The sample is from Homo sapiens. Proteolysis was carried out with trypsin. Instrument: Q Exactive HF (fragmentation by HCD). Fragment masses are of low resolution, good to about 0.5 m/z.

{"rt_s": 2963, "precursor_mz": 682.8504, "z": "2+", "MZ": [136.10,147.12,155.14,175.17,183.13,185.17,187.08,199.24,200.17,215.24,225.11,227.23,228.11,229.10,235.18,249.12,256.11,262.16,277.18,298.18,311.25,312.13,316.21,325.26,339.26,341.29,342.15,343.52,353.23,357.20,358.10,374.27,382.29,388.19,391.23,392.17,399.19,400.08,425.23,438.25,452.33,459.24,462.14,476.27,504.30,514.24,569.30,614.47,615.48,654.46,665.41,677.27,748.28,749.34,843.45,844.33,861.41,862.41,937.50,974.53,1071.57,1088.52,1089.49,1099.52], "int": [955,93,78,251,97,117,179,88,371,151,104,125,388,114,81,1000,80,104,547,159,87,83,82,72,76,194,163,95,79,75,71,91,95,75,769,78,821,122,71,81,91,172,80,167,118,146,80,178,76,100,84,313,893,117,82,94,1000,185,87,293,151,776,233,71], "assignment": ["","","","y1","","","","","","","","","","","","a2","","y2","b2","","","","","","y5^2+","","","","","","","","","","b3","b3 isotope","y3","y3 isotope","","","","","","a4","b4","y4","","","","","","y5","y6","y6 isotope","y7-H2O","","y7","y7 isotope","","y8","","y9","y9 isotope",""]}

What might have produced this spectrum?
YINILAYDHSR (secure, 99%)

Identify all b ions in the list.
b2, b3 and b4.